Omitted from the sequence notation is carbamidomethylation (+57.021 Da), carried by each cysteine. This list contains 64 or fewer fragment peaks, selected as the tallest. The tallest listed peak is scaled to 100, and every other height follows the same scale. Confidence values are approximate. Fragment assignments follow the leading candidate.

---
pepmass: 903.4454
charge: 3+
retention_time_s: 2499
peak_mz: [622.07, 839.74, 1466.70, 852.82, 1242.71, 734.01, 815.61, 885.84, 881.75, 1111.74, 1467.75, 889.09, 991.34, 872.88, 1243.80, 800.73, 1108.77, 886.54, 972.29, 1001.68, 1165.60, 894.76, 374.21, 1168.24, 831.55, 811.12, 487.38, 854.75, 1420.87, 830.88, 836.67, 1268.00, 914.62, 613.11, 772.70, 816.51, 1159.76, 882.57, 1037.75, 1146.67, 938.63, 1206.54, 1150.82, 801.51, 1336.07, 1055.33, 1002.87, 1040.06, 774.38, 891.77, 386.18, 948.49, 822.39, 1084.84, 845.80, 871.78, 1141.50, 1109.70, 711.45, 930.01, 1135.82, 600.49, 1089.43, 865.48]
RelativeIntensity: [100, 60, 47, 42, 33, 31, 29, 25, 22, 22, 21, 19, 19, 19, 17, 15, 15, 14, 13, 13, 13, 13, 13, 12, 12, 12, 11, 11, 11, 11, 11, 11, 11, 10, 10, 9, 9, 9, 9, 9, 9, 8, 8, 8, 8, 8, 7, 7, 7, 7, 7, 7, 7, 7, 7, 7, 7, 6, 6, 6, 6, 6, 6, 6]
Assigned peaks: 374.21 y3+, 487.38 y4+, 600.49 y5+, 622.07 y12++, 711.45 y6-NH3+, 734.01 b15++, 772.70 y15++, 811.12 b17++, 815.61 y7+, 816.51 y7+ M+1, 854.75 b18++, 889.09 b19-H2O++, 914.62 y8+, 938.63 b20-H2O++, 991.34 b21++, 1001.68 y9+, 1002.87 y9+ M+1, 1040.06 y21-H2O++, 1055.33 b22++, 1084.84 y22++, 1108.77 b11+, 1109.70 b11+ M+1, 1111.74 b23++, 1141.50 y23++, 1165.60 b12+, 1168.24 b24++, 1206.54 y24++, 1242.71 y12+, 1243.80 y12+ M+1, 1268.00 b26++, 1466.70 b15+, 1467.75 b15+ M+1
Possible identities:
#1 IALENAHSSNAGN(+0.98)GEPGSSVSQILAQR [90%]
Molecular formula: C111H182N36O43; Intensity explained: 57%; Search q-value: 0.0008; Source protein: RNA-editing substrate-binding complex 6 protein domain-containing protein (Tb06.4M18.600, Q584T3); Protein positions: 662-688; Species: Trypanosoma brucei; Neutral mass: 2707.314 Da; Order not fixed by the main ion series: I1-L3, A6-A11, N13-E15, P16-G17, A25-Q26

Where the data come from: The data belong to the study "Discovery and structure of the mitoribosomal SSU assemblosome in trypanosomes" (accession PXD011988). Sampled organism(s): Trypanosoma brucei brucei TREU927. Reduction (TCEP), alkylation (iodoacetamide), Lys-C and trypsin digestion, Sep-Pak tC18 cleanup; LC-MS/MS on LTQ Orbitrap Elite, 120,000 resolution MS1, ion trap fragmentation. Protease used: trypsin. Acquisition instrument: LTQ Orbitrap Elite. Expect fragment mass errors of up to 0.5 m/z.